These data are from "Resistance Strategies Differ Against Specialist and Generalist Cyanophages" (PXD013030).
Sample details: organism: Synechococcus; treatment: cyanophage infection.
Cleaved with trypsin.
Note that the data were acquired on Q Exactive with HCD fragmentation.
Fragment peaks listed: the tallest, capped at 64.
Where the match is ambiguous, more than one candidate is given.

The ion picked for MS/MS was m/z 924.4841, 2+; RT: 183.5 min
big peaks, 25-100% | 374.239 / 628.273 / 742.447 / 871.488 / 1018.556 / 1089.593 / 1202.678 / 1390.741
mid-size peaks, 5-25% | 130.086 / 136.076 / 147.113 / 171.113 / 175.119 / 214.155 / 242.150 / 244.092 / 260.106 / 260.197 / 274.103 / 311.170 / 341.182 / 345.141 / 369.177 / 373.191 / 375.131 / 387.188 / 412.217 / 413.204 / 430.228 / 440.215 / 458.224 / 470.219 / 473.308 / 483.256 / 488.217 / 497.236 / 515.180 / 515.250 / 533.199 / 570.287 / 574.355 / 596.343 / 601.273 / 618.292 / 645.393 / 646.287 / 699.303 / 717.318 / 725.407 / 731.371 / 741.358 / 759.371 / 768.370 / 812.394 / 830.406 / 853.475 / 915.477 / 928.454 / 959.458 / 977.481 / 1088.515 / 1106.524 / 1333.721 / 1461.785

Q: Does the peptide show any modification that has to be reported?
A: No modification to report.

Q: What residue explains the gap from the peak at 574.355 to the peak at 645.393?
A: The residue mass of alanine (A) is 71.037, which matches the gap of 71.038.

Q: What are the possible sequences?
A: LGTDAGMLAFEPATVNIK
Match confidence: secure, 99%

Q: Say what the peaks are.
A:
mz,ion
742.447,y7
1089.593,y10
1018.556,y9
1202.678,y11
871.488,y8
628.273,b7-H2O
1390.741,y13
374.239,y3
646.287,b7
741.358,b8-H2O
759.371,b8
812.394,b9-H2O
1333.721,y12
473.308,y4
497.236,b6-H2O
387.188,b4
574.355,y5
369.177,b4-H2O
345.141,int(GTDA)
440.215,b5-H2O
853.475,y8-H2O
830.406,b9
373.191,int(AGML)
1461.785,y14
596.343,int(PATVNI)
430.228,a5
458.224,b5
171.113,b2
915.477,p-H2O^2+
147.113,y1
375.131,int(DAGM)
618.292,a7
483.256,int(PATVN)
1106.524,b11
515.250,b6
260.106,int(AGM)
959.458,b10-H2O
274.103,int(GTD)
731.371,a8
244.092,int(DAG)
1088.515,b11-H2O
977.481,b10
130.086,y1-NH3
260.197,y2
645.393,y6

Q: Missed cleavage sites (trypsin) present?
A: Missed sites: 0.

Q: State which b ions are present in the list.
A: b2, b4, b5, b6, b7, b8, b9, b10 and b11.